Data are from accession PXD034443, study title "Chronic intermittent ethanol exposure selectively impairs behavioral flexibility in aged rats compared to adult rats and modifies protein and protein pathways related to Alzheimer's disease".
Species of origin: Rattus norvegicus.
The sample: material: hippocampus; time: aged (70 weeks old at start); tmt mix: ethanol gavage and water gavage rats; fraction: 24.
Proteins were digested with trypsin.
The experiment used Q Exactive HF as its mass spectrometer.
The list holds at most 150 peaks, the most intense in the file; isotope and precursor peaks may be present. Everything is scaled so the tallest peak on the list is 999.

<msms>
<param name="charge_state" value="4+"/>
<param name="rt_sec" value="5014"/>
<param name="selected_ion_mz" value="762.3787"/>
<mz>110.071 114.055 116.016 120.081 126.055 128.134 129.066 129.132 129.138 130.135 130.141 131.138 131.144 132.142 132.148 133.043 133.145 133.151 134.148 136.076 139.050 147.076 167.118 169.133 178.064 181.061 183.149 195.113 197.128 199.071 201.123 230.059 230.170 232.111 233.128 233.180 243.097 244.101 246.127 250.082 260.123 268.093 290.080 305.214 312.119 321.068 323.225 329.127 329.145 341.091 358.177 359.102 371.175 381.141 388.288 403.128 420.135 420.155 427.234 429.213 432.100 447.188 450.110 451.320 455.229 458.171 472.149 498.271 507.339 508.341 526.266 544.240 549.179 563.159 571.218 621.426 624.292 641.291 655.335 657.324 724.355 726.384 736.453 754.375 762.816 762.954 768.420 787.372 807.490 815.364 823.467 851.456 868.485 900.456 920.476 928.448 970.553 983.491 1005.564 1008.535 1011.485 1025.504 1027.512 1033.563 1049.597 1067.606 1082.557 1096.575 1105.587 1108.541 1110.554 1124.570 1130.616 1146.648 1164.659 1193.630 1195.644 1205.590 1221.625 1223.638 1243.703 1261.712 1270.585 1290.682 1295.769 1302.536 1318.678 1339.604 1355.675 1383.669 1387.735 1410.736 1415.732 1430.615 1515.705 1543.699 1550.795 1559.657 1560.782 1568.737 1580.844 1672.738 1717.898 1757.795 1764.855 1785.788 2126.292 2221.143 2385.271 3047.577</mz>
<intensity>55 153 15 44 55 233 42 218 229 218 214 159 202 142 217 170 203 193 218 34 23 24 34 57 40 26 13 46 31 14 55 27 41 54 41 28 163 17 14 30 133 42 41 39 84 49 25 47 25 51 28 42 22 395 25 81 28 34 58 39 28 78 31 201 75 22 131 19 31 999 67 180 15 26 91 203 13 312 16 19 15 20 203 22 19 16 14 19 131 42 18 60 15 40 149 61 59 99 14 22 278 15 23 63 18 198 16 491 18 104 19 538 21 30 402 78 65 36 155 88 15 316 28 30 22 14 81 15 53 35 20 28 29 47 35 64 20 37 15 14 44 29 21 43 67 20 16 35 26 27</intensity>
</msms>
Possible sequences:
  (ac)-AEC(cam)C(cam)VPVC(cam)QRPIC(cam)IPPPYADLGK(tmtpro) (high)
Chemical formula: C126[13C]7H213N33[15N]2O38S4 | Calculated mass: 3045.4869 Da | Error: -0.4 ppm | Intensity explained: 55% | Taxon: Rattus norvegicus | Measured neutral mass: 3045.486 Da | Stretches of unproven order: P6-R10, P11-I14
Peaks accounted for: 114.06 b1, 128.13 reporter, 129.13 reporter, 129.14 reporter, 130.14 reporter, 130.14 reporter, 131.14 reporter, 131.14 reporter, 132.14 reporter, 132.15 reporter, 133.04 Imm-C(cam), 133.15 reporter, 133.15 reporter, 134.15 reporter, 136.08 Imm-Y, 243.10 b2, 244.10 b2 M+1, 305.21 tag ion, 358.18 PPY internal, 371.18 PIC(cam) internal, 403.13 b3, 420.14 C(cam)C(cam)V internal, 429.21 PPYA internal, 432.10 EC(cam)C(cam)-H2O internal, 447.19 PYAD internal, 450.11 EC(cam)C(cam) internal, 451.32 y1, 455.23 PPPY internal, 508.34 y2, 526.27 PPPYA internal, 544.24 PPYAD internal, 549.18 EC(cam)C(cam)V internal, 563.16 b4, 621.43 y3, 641.29 PPPYAD internal, 657.32 PPYADL internal, 736.45 y4, 807.49 y5, 970.55 y6, 1049.60 y7-H2O, 1067.61 y7, 1146.65 y8-H2O, 1164.66 y8, 1243.70 y9-H2O, 1261.71 y9, 1302.54 b10, 1757.80 a14, 1785.79 b14, 2385.27 y18